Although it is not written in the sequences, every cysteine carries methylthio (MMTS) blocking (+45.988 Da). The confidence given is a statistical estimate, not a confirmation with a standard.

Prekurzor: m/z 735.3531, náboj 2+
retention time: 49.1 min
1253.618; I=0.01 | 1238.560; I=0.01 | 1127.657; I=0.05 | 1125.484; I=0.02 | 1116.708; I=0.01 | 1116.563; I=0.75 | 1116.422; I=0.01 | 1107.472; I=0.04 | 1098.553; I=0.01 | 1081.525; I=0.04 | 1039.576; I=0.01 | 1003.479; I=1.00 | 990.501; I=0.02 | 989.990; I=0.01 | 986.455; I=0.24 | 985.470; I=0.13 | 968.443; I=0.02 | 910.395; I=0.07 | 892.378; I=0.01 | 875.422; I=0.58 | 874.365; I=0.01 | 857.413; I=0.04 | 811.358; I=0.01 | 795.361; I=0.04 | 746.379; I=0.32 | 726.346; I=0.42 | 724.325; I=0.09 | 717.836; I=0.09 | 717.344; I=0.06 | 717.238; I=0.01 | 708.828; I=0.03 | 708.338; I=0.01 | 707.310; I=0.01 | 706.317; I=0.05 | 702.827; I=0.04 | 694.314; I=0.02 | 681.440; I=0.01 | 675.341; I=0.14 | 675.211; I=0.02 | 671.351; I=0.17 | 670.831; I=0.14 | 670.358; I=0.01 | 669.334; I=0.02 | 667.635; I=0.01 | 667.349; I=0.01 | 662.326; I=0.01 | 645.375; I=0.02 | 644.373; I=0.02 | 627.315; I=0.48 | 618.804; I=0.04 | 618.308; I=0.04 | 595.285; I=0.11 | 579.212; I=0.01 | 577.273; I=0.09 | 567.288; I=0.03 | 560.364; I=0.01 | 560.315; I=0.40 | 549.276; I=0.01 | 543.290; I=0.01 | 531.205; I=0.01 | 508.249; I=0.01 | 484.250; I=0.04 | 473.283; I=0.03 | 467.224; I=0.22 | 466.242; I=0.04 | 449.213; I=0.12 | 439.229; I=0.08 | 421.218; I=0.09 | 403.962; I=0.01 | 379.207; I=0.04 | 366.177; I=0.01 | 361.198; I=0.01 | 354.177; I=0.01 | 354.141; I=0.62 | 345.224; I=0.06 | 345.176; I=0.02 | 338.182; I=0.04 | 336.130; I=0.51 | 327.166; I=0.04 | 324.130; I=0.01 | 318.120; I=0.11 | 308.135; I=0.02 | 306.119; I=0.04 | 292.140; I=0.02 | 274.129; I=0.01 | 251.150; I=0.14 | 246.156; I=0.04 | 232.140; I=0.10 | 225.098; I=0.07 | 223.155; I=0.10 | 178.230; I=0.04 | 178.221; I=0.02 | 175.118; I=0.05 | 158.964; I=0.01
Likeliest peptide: ESHLQEADSQIGR, 0.99
PTMs: none
Calculated mass: 1468.6906 Da
Backbone bonds with an ion: 12 of 12
From protein: Rho GTPase activating protein 42 (Arhgap42, A0A1L1SSL0)
Residues: 157-169
Taxon: Mus musculus
Residues the ladder does not order: none
Peak labels: y1 175.12; int HL-CO 223.16; int SH 225.10; y2 232.14; int HL 251.15; b3-H2O 336.13; int SHL 338.18; y3 345.22; b3 354.14; int HLQ 379.21; a4 439.23; b4-H2O 449.21; int SHLQ 466.24; b4 467.22; y4 473.28; int HLQE 508.25; y5-NH3 543.29; y5 560.32; a5 567.29; b5-H2O 577.27; b5 595.29; y11-H2O²⁺ 618.31; y11-NH3²⁺ 618.80; y11²⁺ 627.32; y12²⁺ 670.83; y6 675.34; b6-H2O 706.32; b6 724.33; precursor-H2O²⁺ 726.35; y7 746.38; b7 795.36; y8-H2O 857.41; y8 875.42; b8-H2O 892.38; b8 910.40; y9-H2O 985.47; y9-NH3 986.46; y9 1003.48; y10-H2O 1098.55; b10-H2O 1107.47; y10 1116.56; b10 1125.48; b11 1238.56; y11 1253.62

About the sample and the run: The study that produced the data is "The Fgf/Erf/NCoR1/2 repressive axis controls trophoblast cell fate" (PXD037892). Organism: Mus musculus. Anti-FLAG M2 co-immunoprecipitation from nuclear extracts of Tbl1x-3xFlag trophoblast stem cells; on-bead trypsin/LysC digestion; nano RSLC coupled to Orbitrap Fusion Lumos or Q Exactive HF. Recorded for this sample: strain: TSGFP trophoblast stem cell line; material: trophoblast stem cells; genotype: Tbl1x-3xFlag overexpression; treatment: PD0325901; dose: 3 µM; extract: anti-FLAG co-immunoprecipitation of nuclear extract, on-bead digest; method: Orbitrap Fusion Lumos. Proteins were cut into peptides with trypsin. Fragmentation technique: HCD.